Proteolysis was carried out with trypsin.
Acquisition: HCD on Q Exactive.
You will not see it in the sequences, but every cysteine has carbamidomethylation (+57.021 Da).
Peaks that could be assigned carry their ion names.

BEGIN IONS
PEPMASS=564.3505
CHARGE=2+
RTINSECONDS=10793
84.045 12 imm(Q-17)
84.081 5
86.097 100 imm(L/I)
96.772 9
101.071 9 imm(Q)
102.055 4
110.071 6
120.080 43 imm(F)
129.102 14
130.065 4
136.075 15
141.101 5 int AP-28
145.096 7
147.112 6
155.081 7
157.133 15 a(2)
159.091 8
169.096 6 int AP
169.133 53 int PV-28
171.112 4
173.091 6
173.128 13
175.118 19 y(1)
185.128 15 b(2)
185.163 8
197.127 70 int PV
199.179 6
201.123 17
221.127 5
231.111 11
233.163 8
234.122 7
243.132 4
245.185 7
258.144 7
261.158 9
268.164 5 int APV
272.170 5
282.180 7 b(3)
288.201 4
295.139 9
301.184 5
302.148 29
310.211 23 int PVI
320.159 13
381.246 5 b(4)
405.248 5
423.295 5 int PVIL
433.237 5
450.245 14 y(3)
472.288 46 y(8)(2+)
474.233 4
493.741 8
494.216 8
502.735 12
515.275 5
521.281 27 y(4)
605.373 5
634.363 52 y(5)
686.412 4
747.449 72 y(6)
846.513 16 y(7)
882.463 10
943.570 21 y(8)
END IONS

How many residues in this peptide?
The peptide has 10 residues.

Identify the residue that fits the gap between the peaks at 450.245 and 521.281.
They sit 71.036 apart, and that matches alanine (A) (residue mass 71.037).

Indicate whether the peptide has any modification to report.
No, none.

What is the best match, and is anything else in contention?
{"LAPVILAFQR": "firm"}